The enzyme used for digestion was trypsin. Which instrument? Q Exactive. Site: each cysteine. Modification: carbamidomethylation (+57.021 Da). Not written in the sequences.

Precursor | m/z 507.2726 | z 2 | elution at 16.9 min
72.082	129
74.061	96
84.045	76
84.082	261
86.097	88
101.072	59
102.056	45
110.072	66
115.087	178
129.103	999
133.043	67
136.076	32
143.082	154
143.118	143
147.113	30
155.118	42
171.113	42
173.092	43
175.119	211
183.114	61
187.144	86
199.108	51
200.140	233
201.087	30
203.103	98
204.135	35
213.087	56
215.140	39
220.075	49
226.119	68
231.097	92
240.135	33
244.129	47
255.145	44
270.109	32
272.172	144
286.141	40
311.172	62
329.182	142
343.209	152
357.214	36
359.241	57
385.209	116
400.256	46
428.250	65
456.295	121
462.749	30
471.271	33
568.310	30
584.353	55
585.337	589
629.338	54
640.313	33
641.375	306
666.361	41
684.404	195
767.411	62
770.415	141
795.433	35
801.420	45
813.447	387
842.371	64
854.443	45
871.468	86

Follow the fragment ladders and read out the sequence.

In neutral form, the 2+ precursor at m/z 507.2726 has a mass of 1012.531 Da.

y ions read from the C-terminal end; the starting point is water plus a proton (19.018):
y1 175.119: +156.101 = R
y2 272.172: +97.053 = P
y3 343.209: +71.037 = A
y4 456.295: +113.086 = L/I
y5 584.353: +128.058 = Q
y6 641.375: +57.022 = G
y7 770.415: +129.040 = E
y8 871.468: +101.053 = T
Last y ion to MH+: 142.07 = possibly A + A

b-ion ladder, read starting at the N-terminus, from a single proton (1.007):
b2 143.082: +142.075 = possibly A + A
b3 244.129: +101.047 = T

From these steps alone: <142.075>TEGQLAPR. Any L could be I.

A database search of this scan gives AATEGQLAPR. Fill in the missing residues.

Gap 142.075 -> AA (142.074)
Total: 1012.530 Da calculated, 1012.531 Da from the precursor.

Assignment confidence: 99%
Ions assigned: 175.119 (y1), 272.172 (y2), 343.209 (y3), 456.295 (y4), 584.353 (y5), 641.375 (y6), 770.415 (y7), 871.468 (y8), 143.082 (b2), 244.129 (b3), 255.145 (y2-17), 854.443 (y8-17), 462.749 (y9-18^2), 226.119 (b3-18), 115.087 (a2), 74.061 (imm. T), 84.045 (imm. E-18), 86.097 (imm. L/I), 101.072 (imm. Q), 102.056 (imm. E)
Likely co-fragmented peptide: AKEVPEAIR, charge 2, m/z 506.79; its peaks: 200.140 (b2), 329.182 (b3), 359.241 (y3), 428.250 (b4), 585.337 (y5), 684.404 (y6), 813.447 (y7)